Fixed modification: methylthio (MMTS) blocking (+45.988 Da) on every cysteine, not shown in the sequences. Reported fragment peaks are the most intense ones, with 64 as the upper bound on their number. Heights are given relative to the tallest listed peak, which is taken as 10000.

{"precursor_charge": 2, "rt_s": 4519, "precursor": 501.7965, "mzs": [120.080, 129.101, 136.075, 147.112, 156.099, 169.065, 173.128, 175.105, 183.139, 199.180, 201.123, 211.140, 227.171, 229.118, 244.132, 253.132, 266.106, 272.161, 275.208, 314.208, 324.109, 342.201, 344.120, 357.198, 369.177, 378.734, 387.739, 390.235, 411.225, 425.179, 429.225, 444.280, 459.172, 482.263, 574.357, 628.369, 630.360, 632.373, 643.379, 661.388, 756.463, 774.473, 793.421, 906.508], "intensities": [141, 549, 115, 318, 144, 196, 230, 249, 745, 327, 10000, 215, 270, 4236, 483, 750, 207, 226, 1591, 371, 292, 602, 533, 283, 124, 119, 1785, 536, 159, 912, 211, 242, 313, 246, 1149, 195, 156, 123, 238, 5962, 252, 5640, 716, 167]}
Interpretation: DIISALDKK
Confidence in the match: secure, 99%
Modified residues: none
Calculated monoisotopic mass: 1001.5757 Da
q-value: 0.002
Protein match: Annexin (HPBE_LOCUS2782, A0A183F9D9)
Position in protein: 61-69
Organism: Heligmosomoides polygyrus
Fragment ions: 147.112 (y1), 275.208 (y2), 390.235 (y3), 574.357 (y5), 661.388 (y6), 774.473 (y7), 387.739 (y7^2+), 444.280 (y8^2+), 229.118 (b2), 342.201 (b3), 129.101 (y1-H2O), 643.379 (y6-H2O), 756.463 (y7-H2O), 378.734 (y7-H2O^2+), 411.225 (b4-H2O), 482.263 (b5-H2O), 201.123 (a2), 314.208 (a3), 272.161 (internal ISA)

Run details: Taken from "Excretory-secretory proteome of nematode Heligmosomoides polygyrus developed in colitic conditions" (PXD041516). The biological material was derived from Heligmosomoides polygyrus bakeri. Sample conditions: material: excretory-secretory products; time: L4 stage (6 days post infection). For digestion, trypsin was used. Acquisition was done on LTQ Orbitrap Elite.